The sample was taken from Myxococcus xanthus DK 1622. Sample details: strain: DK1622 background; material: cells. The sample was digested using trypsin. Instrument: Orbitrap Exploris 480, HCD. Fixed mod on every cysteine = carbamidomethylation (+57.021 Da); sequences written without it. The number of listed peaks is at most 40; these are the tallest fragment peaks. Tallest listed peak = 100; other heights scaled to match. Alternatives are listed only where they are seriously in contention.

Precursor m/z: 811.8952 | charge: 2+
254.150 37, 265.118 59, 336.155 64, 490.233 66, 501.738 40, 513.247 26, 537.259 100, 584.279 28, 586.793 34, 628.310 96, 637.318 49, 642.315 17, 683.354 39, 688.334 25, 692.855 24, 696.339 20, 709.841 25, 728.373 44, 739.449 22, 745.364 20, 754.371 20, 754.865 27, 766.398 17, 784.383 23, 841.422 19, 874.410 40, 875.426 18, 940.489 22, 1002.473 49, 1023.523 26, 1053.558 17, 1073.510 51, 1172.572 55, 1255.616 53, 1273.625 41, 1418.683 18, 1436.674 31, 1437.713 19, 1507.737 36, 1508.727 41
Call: TMKEPTWQAVTYAP
Confidence: 0.99
Other contenders: -
Formula: C74H111N17O22S; Error: -3.2 ppm; Explained intensity: 71%; Bonds covered: 8 of 13; Organism: Myxococcus xanthus; Termini: one end was not made by the enzyme; Residues whose order the peaks leave open: T1-E4, P5-T6, Y12-A13
Peak assignments: b(9) 2+ = 537.259; b(11)-H2O 2+ = 628.310; b(4) = 490.233; TYA internal = 336.155; TY internal = 265.118; b(10) = 1172.572; b(11)-H2O = 1255.616; b(9) = 1073.510; b(11) 2+ = 637.318; b(8) = 1002.473; b(11) = 1273.625; b(8) 2+ = 501.738; b(7) = 874.410; PTWQAV internal = 683.354; b(13) = 1507.737; b(10) 2+ = 586.793; PTWQA internal = 584.279; PTWQ internal = 513.247; b(6) = 688.334; b(12)-H2O 2+ = 709.841; b(13) 2+ = 754.371; b(13)-H2O 2+ = 745.364; b(12)-H2O = 1418.683